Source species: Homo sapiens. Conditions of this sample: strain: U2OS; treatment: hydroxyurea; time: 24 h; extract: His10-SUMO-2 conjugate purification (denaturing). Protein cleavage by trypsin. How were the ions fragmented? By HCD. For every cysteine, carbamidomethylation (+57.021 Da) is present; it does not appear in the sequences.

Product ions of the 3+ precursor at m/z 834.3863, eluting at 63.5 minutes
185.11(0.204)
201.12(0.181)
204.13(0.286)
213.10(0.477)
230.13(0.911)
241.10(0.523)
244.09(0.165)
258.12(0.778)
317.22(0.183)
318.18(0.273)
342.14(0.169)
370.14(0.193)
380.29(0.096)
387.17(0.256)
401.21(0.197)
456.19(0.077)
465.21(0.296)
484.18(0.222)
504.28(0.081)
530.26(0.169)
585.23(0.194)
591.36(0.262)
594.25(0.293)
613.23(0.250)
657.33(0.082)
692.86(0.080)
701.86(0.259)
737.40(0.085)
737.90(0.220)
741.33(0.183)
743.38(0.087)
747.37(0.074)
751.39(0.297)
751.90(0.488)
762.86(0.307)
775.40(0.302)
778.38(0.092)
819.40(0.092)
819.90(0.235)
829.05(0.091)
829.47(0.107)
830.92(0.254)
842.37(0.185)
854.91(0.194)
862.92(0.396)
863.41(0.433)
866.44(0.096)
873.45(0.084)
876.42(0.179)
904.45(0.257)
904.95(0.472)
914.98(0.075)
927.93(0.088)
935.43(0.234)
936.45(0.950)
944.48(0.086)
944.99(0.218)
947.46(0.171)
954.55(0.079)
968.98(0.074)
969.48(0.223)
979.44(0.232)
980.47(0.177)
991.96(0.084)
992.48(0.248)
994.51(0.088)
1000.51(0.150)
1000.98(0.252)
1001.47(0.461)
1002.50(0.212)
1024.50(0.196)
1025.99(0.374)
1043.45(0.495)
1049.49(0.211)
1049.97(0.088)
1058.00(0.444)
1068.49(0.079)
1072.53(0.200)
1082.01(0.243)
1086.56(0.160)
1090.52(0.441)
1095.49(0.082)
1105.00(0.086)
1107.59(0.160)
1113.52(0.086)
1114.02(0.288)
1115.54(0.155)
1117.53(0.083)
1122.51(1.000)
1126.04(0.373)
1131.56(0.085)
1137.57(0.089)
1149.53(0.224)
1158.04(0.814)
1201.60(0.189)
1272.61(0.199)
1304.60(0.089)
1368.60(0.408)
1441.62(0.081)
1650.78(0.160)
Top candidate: WAENEFSLRPIDSNTFEM(ox)NGK [0.99]
Modified residues: oxidation on M18
Elemental formula: C109H161N29O37S
Theoretical neutral mass: 2500.1329 Da
Intensity explained: 56%
Bonds covered: 16 of 20
Source protein: Transcription factor ETV6 (ETV6, P41212)
Precursor neutral mass: 2500.137 Da
Fragment assignments: 201.12 (internal SL) | 204.13 (y2) | 230.13 (a2) | 244.09 (internal EN) | 258.12 (b2) | 318.18 (y3) | 387.17 (b3) | 401.21 (y4-CH4SO) | 465.21 (y4) | 484.18 (b4-NH3) | 530.26 (y5-CH4SO) | 594.25 (y5) | 613.23 (b5-NH3) | 741.33 (y6) | 762.86 (y13 2+) | 778.38 (y7-CH4SO) | 819.40 (y14 2+) | 830.92 (y15-CH4SO 2+) | 842.37 (y7) | 862.92 (y15 2+) | 904.45 (y16-CH4SO 2+) | 904.95 (y16-CH4SO 2+ iso1) | 927.93 (y16-NH3 2+) | 936.45 (y16 2+) | 968.98 (y17-CH4SO 2+) | 979.44 (y9-CH4SO) | 991.96 (y17-H2O 2+) | 1000.98 (y17 2+) | 1025.99 (y18-CH4SO 2+) | 1043.45 (y9) | 1049.49 (y18-NH3 2+) | 1058.00 (y18 2+) | 1090.52 (y19-CH4SO 2+) | 1113.52 (y19-H2O 2+) | 1114.02 (y19-NH3 2+) | 1115.54 (b9-H2O) | 1122.51 (y19 2+) | 1126.04 (y20-CH4SO 2+) | 1149.53 (y20-NH3 2+) | 1158.04 (y20 2+) | 1368.60 (y12)